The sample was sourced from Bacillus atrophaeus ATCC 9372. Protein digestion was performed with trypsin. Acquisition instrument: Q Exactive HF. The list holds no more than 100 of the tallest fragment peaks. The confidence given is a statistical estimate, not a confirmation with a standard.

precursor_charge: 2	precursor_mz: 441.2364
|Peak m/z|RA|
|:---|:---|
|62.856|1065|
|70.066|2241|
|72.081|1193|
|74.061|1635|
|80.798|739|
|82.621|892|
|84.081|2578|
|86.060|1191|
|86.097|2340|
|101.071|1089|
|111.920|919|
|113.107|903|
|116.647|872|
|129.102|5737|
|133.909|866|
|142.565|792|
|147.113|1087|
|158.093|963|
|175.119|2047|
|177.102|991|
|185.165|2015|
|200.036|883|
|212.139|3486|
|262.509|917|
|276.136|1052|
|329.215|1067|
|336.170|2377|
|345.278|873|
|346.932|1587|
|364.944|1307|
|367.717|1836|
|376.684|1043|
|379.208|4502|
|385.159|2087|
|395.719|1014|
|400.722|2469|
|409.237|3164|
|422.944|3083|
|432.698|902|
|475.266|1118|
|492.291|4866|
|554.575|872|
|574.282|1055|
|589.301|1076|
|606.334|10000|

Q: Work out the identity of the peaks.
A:
175.119: y1
379.208: y3
492.291: y4
606.334: y5
367.717: y6++
276.136: b2
158.093: y1-NH3
475.266: y4-NH3
212.139: b2-CH4SO
409.237: p-CH4SO++
84.081: Imm-K-NH3
86.097: Imm-L/I

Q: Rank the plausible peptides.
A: M[+15.9949]KNLGFR
Estimated confidence: 99%
Runners-up: none found

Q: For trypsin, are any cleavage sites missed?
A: 1 found, after K2.